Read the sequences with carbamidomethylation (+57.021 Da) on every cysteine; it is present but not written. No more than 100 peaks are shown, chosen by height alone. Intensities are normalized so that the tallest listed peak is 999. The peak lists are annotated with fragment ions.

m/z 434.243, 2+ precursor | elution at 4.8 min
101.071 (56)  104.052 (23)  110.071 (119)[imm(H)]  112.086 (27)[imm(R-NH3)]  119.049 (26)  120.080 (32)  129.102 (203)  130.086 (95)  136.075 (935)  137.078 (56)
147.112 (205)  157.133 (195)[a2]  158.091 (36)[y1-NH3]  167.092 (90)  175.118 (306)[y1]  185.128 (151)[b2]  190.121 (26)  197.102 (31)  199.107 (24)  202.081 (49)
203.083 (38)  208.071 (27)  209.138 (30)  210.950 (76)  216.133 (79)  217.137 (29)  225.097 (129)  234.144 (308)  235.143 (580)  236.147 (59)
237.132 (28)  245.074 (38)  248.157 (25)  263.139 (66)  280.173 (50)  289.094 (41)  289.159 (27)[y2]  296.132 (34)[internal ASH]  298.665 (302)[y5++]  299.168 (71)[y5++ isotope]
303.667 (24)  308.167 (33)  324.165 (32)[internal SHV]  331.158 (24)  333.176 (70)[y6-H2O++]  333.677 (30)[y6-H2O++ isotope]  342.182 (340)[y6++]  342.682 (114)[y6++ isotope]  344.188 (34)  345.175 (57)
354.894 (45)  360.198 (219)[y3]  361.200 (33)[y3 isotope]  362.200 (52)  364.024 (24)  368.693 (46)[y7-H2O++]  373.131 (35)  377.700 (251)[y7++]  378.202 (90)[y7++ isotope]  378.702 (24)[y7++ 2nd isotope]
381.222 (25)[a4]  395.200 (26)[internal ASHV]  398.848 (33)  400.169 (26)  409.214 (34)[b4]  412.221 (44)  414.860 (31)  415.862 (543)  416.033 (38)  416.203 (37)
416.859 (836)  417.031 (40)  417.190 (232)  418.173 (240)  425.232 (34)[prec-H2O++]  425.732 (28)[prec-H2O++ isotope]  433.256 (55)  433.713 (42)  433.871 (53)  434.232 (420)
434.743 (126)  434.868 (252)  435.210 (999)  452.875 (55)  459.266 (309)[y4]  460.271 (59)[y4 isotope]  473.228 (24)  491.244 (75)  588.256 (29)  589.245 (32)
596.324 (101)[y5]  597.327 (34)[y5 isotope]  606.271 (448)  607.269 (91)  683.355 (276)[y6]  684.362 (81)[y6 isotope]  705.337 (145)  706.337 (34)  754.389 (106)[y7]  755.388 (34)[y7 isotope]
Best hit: IASHVANR
Confidence in the match: secure
Could also be: -
PTMs: none; Elemental formula: C36H62N14O11; Theoretical neutral mass: 866.4722 Da; Share of listed intensity explained: 29%; Bond coverage: 7 of 7; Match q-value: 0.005; Observed mass: 866.471 Da; Specificity: one end was not made by the enzyme; Stretches of unproven order: none

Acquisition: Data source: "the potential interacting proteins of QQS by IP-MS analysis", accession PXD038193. Sampled organism(s): Arabidopsis thaliana. Sample conditions: material: anthers; time: flower stage 12-15; genotype: QQS overexpression (35S:QQS-Flag); extract: anti-FLAG immunoprecipitation. Protease for the digest: trypsin. Acquisition details: instrument LTQ, fragmentation HCD.